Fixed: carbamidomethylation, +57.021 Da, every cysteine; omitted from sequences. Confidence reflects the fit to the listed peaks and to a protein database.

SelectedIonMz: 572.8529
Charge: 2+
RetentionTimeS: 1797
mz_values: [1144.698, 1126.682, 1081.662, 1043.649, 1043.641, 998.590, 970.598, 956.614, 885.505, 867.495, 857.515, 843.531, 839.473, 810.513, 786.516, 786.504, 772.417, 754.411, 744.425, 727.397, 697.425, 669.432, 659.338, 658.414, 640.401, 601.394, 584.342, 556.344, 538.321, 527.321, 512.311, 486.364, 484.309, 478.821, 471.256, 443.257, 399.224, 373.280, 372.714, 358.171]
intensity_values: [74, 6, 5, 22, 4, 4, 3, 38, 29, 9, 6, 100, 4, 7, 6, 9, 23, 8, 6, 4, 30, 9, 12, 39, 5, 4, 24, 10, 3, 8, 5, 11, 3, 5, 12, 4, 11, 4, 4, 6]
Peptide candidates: {"TSIGKGDILLK": 0.99}
Modified residues: none
Theoretical neutral mass: 1143.6863 Da
Precursor mass error: +4.3 ppm
Share of listed intensity explained: 74%
Backbone bonds with an ion: 10 of 10
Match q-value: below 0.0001
Annotated peaks:
843.531 → y8
1144.698 → parent
658.414 → y6
956.614 → y9
885.505 → b9
772.417 → b8
1043.649 → y10
659.338 → b7
399.224 → GDIL internal
486.364 → y4
786.504 → y7
867.495 → b9-H2O
754.411 → b8-H2O
358.171 → GKGD internal
744.425 → a8
857.515 → a9
640.401 → y6-H2O
998.590 → b10
443.257 → b9²⁺
373.280 → y3
601.394 → y5
970.598 → a10

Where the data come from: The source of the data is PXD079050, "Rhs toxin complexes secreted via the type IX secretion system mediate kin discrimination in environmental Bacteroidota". The biological material was derived from Chryseobacterium nematophagum. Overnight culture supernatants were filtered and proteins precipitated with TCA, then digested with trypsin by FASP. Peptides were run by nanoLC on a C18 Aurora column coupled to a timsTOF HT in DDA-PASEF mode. Recorded for this sample: material: culture supernatant (secreted proteins); time: overnight culture; extract: TCA precipitation. Protein cleavage by trypsin. Data acquired on timsTOF HT.